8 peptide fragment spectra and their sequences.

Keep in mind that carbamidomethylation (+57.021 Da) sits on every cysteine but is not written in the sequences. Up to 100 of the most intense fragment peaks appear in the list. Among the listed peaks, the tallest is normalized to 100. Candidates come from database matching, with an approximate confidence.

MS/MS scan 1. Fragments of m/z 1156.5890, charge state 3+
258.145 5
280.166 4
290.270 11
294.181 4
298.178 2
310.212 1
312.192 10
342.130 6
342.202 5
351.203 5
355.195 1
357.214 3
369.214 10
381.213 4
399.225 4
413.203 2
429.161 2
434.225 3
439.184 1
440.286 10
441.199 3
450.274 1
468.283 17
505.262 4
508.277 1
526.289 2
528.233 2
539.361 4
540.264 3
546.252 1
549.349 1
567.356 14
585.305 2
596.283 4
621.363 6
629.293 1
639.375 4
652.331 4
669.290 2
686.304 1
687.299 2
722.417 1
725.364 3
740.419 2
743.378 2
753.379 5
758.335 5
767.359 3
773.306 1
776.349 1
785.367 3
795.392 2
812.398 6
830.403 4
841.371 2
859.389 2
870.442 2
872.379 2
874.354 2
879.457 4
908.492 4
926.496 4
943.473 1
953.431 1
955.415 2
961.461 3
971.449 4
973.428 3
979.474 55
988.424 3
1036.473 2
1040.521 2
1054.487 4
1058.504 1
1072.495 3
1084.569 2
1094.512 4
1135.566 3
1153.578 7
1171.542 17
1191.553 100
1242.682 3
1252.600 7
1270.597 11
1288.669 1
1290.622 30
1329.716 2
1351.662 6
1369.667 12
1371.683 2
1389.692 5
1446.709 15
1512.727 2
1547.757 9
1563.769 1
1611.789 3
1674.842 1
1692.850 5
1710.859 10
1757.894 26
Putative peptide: DIIPTVTWGTSPEDVVPITGVVPDPETFATEGK (prob. 99%)
Elemental formula: C157H243N35O53
Marked peaks: y(4) (434.225) | y(5) (505.262) | y(6) (652.331) | y(7) (753.379) | y(9) (979.474) | y(10) (1094.512) | y(11) (1191.553) | y(11)^2 (596.283) | y(12) (1290.622) | y(13) (1389.692) | y(14) (1446.709) | y(15) (1547.757) | y(17) (1757.894) | y(17)^2 (879.457) | y(30)^2 (1563.769) | b(3) (342.202) | b(6) (639.375) | b(7) (740.419) | b(8) (926.496) | b(10) (1084.569) | b(14) (1512.727) | b(15) (1611.789) | b(16) (1710.859) | y(9)-18 (961.461) | y(13)-18 (1371.683) | y(17)-18^2 (870.442) | b(6)-18 (621.363) | b(8)-18 (908.492) | b(11)-18 (1153.578) | b(16)-18 (1692.850) | TGV internal (258.145) | PTV-18 internal (280.166) | IPT-18 internal (294.181) | PTV internal (298.178) | VPI internal (310.212) | IPT internal (312.192) | PED internal (342.130) | TGVV internal (357.214) | PITG internal (369.214) | PTVT internal (399.225) | SPED internal (429.161) | PDPE internal (439.184) | PEDV internal (441.199) | PITGV internal (468.283) | PEDVV internal (540.264) | PETFA internal (546.252) | PTVTW internal (585.305) | PDPETF internal (687.299)

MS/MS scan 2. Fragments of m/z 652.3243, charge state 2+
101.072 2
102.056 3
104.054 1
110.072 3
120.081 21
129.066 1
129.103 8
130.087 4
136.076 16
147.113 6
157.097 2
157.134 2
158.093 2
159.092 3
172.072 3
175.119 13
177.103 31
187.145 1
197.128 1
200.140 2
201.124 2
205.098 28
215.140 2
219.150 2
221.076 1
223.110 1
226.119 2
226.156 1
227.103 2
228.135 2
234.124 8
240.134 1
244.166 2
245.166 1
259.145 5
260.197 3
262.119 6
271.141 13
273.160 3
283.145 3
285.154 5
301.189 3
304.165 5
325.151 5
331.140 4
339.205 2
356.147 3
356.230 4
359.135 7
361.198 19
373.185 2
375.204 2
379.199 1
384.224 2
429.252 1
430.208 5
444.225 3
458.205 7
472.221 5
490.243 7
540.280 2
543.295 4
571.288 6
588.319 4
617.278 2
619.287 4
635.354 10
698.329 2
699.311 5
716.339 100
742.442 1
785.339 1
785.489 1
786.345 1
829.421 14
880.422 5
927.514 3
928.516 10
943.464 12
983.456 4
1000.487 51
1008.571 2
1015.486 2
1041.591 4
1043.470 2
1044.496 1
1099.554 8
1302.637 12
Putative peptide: GFVGNLPEEWR (prob. 99%)
Elemental formula: C60H86N16O17
Marked peaks: y(1) (175.119) | y(2) (361.198) | y(3) (490.243) | y(4) (619.287) | y(5) (716.339) | y(6) (829.421) | y(8) (1000.487) | y(9) (1099.554) | b(2) (205.098) | b(3) (304.165) | b(6) (588.319) | b(9) (943.464) | y(1)-17 (158.093) | y(5)-18 (698.329) | y(5)-17 (699.311) | y(8)-17 (983.456) | b(5)-17 (458.205) | b(6)-17 (571.288) | a(2) (177.103) | VG-28 internal (129.103) | VG internal (157.097) | GN internal (172.072) | NL-28 internal (200.140) | PE internal (227.103) | NL internal (228.135) | VGN internal (271.141) | GNL internal (285.154) | PEE internal (356.147) | VGNL internal (384.224) | imm(E) (102.056) | imm(F) (120.081) | imm(W) (159.092)

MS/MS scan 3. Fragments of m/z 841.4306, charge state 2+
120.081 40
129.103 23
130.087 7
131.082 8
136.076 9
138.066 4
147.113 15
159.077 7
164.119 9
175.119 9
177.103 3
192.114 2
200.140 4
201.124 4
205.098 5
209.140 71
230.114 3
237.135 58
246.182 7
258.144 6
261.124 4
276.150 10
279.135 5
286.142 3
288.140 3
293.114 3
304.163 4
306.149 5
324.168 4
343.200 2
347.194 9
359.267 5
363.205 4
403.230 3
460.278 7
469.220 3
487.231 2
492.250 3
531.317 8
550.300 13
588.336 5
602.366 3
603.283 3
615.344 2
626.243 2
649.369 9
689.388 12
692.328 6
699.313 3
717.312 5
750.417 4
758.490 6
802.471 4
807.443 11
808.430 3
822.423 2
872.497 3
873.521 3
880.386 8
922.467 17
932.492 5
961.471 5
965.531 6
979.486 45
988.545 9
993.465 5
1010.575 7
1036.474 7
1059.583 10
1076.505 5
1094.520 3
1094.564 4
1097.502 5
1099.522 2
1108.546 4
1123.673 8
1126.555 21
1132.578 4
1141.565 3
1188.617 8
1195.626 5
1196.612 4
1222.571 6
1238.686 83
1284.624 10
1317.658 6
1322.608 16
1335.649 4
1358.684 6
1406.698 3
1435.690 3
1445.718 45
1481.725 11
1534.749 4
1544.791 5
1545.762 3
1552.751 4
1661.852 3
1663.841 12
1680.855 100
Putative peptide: HVSYTEYLTQLAEK (prob. 99%)
Elemental formula: C76H116N18O25
Marked peaks: y(1) (147.113) | y(3) (347.194) | y(4) (460.278) | y(5) (588.336) | y(6) (689.388) | y(7) (802.471) | y(8) (965.531) | y(9) (1094.564) | y(10) (1195.626) | y(11) (1358.684) | y(12) (1445.718) | y(13) (1544.791) | b(2) (237.135) | b(3) (324.168) | b(4) (487.231) | b(7) (880.386) | b(8) (993.465) | b(9) (1094.520) | b(10) (1222.571) | b(11) (1335.649) | b(12) (1406.698) | y(1)-18 (129.103) | y(1)-17 (130.087) | y(2)-18 (258.144) | b(4)-18 (469.220) | b(6)-18 (699.313) | b(9)-18 (1076.505) | b(10)-17^2 (603.283) | b(11)-18 (1317.658) | a(2) (209.140) | LTQ internal (343.200) | imm(Y) (136.076)

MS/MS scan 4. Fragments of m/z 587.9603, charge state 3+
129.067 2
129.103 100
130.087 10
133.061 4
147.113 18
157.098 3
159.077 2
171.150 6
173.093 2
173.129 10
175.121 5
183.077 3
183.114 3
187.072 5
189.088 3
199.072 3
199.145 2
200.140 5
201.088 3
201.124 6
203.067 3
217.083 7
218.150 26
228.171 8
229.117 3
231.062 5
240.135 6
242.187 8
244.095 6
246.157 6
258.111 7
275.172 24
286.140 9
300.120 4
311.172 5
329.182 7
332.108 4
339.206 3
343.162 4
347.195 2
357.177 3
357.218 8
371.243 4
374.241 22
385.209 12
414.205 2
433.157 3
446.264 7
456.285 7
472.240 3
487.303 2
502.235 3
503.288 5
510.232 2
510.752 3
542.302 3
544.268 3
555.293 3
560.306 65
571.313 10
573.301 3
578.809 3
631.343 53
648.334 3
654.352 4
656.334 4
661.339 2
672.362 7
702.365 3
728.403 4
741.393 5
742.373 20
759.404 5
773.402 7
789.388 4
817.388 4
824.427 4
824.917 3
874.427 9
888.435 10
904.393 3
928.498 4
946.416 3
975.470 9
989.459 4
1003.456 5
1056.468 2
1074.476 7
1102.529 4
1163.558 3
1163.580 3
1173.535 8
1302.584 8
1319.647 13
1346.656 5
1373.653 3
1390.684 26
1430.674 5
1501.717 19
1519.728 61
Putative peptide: VKEVDTTDDQAGEVGAK (prob. 90%)
Elemental formula: C72H120N20O31
Marked peaks: y(1) (147.113) | y(2) (218.150) | y(3) (275.172) | y(4) (374.241) | y(5) (503.288) | y(6) (560.306) | y(7) (631.343) | y(8) (759.404) | y(9) (874.427) | y(10) (989.459) | b(2) (228.171) | b(3) (357.218) | b(4) (456.285) | b(5) (571.313) | b(6) (672.362) | b(7) (773.402) | b(8) (888.435) | b(9) (1003.456) | b(9)^2 (502.235) | y(1)-18 (129.103) | y(1)-17 (130.087) | y(2)-18 (200.140) | y(2)-17 (201.124) | y(6)-18 (542.302) | y(8)-18 (741.393) | y(8)-17 (742.373) | y(12)-18 (1173.535) | b(3)-18 (339.206) | b(6)-18 (654.352) | a(9) (975.470) | AG internal (129.067) | VG internal (157.098) | GE-28 internal (159.077) | GE internal (187.072) | DT-28 internal (189.088) | DT-18 internal (199.072) | DD-28 internal (203.067) | DT internal (217.083) | DD internal (231.062) | DQ internal (244.095) | AGE internal (258.111) | GEV internal (286.140) | TDD internal (332.108) | GEVG internal (343.162) | AGEV internal (357.177) | DTTD internal (433.157) | KEVD internal (472.240)

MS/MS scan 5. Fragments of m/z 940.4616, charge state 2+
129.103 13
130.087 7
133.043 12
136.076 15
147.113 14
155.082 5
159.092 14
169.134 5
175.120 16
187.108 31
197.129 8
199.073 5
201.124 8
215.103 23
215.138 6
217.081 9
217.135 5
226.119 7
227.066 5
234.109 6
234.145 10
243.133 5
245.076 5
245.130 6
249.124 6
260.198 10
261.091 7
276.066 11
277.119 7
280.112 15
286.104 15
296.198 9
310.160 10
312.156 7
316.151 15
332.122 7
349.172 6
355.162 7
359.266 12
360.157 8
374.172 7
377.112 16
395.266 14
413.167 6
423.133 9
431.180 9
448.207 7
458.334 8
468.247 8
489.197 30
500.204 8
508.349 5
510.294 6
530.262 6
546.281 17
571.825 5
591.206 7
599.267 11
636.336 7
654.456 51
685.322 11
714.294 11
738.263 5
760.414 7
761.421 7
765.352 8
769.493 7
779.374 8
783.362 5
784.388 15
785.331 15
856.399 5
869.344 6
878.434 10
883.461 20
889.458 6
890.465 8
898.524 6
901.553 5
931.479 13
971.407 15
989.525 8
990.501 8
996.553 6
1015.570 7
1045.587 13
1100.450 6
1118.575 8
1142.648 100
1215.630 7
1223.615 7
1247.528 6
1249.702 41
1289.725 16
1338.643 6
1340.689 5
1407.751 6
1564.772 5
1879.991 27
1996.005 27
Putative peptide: DVTDCFPFEDPVVVIK (prob. 99%)
Elemental formula: C86H130N18O27S
Marked peaks: y(1) (147.113) | y(2) (260.198) | y(3) (359.266) | y(4) (458.334) | y(6) (654.456) | y(7) (769.493) | y(8) (898.524) | y(9) (1045.587) | y(10) (1142.648) | y(10)^2 (571.825) | y(11) (1289.725) | y(13) (1564.772) | b(2) (215.103) | b(3) (316.151) | b(4) (431.180) | b(5) (591.206) | y(1)-18 (129.103) | y(1)-17 (130.087) | b(4)-18 (413.167) | a(2) (187.108) | PVV internal (296.198) | DPV internal (312.156) | PFE internal (374.172) | TDC internal (377.112) | PVVV internal (395.266) | DCF internal (423.133) | PFED internal (489.197) | PVVVI internal (508.349) | PFEDPV internal (685.322) | imm(C(cam)) (133.043)

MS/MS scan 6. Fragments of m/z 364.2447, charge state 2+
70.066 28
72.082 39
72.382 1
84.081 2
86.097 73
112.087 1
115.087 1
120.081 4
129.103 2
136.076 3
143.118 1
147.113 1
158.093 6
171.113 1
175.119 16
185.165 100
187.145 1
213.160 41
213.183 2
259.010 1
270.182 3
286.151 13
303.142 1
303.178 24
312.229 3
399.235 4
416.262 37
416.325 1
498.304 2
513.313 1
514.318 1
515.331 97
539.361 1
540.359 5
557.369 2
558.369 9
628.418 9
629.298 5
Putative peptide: VIVIGAR (prob. 99%)
Elemental formula: C33H62N10O8
Marked peaks: y(1) (175.119) | y(3) (303.178) | y(4) (416.262) | y(5) (515.331) | y(6) (628.418) | b(2) (213.160) | b(3) (312.229) | y(1)-17 (158.093) | y(3)-17 (286.151) | y(4)-17 (399.235) | y(5)-17 (498.304) | a(2) (185.165) | IG-28 internal (143.118) | IG internal (171.113) | VIG internal (270.182) | imm(V) (72.082) | imm(L/I) (86.097) | imm(R-17) (112.087)

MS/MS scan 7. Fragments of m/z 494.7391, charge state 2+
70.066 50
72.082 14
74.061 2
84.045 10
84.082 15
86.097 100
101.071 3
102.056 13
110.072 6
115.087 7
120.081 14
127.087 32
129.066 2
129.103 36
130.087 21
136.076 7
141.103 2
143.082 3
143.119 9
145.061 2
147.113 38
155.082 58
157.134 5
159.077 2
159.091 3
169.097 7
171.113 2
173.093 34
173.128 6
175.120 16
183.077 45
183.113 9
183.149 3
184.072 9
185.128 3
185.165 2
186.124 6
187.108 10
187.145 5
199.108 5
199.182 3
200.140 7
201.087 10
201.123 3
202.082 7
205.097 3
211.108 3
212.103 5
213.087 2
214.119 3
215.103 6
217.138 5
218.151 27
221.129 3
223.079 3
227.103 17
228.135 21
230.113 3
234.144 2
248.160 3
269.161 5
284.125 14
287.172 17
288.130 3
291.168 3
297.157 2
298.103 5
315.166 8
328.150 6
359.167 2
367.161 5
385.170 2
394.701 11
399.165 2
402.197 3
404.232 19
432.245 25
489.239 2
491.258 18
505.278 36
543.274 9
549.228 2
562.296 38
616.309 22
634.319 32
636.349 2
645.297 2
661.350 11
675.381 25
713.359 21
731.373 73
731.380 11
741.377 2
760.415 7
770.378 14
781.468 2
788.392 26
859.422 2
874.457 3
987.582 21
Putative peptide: EAGPETWAK (prob. 99%)
Elemental formula: C44H65N11O15
Marked peaks: y(1) (147.113) | y(2) (218.151) | y(3) (404.232) | y(4) (505.278) | y(5) (634.319) | y(6) (731.373) | y(7) (788.392) | y(7)^2 (394.701) | y(8) (859.422) | b(2) (201.087) | y(1)-18 (129.103) | y(1)-17 (130.087) | y(2)-18 (200.140) | y(2)-17 (201.123) | y(5)-18 (616.309) | y(6)-18 (713.359) | y(7)-18 (770.378) | b(2)-18 (183.077) | a(1) (102.056) | a(2) (173.093) | a(3) (230.113) | GPE internal (284.125) | PET internal (328.150) | GPET internal (385.170) | imm(P) (70.066) | imm(T) (74.061) | imm(E-18) (84.045) | imm(K-17) (84.082) | imm(W) (159.091)

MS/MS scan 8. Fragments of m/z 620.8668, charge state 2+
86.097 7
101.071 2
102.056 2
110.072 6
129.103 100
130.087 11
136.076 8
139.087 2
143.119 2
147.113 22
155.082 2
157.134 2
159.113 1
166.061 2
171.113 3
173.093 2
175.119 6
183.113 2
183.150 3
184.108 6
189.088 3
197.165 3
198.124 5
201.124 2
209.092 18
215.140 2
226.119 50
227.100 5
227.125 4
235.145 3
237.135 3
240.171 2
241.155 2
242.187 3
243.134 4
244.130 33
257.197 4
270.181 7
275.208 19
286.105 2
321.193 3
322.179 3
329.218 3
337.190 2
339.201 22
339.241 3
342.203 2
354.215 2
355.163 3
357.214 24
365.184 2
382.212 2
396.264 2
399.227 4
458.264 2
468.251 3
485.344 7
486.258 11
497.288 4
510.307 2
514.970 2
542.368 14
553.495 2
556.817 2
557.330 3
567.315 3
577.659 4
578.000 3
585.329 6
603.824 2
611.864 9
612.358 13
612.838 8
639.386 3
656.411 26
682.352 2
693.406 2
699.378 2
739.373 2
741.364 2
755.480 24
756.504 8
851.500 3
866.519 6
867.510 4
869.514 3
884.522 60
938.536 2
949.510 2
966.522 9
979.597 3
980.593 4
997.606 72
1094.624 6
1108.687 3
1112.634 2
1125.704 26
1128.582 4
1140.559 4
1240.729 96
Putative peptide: DKLEVNGPIKK (prob. 99%)
Elemental formula: C55H97N15O17
Marked peaks: y(1) (147.113) | y(2) (275.208) | y(4) (485.344) | y(5) (542.368) | y(6) (656.411) | y(7) (755.480) | y(8) (884.522) | y(9) (997.606) | y(10) (1125.704) | b(2) (244.130) | b(3) (357.214) | b(4) (486.258) | b(5) (585.329) | b(9) (966.522) | b(10) (1094.624) | y(1)-18 (129.103) | y(1)-17 (130.087) | y(2)-18 (257.197) | y(6)-17 (639.386) | y(8)-18 (866.519) | y(9)-18 (979.597) | b(2)-18 (226.119) | b(2)-17 (227.100) | b(3)-18 (339.201) | b(4)-18 (468.251) | b(5)-18 (567.315) | b(9)-17 (949.510) | a(3) (329.218) | a(4) (458.264) | a(5) (557.330) | a(9) (938.536) | precursor-18^2 (611.864) | precursor-17^2 (612.358) | precursor (1240.729) | GP internal (155.082) | LE-28 internal (215.140) | KL internal (242.187) | LE internal (243.134) | PIK internal (339.241) | LEV internal (342.203) | NGPI internal (382.212) | GPIK internal (396.264) | imm(L/I) (86.097) | imm(E) (102.056) | b(2)-18 isotope (227.125) | y(9)-18 isotope (980.593)

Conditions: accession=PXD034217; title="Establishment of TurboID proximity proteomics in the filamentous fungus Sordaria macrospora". The sample was taken from Sordaria macrospora. Digestion of the proteins employed trypsin. Analysis was carried out on Q Exactive HF. Peaks come from MaxQuant's processed lists, in which most multiply charged fragments are given as 1+.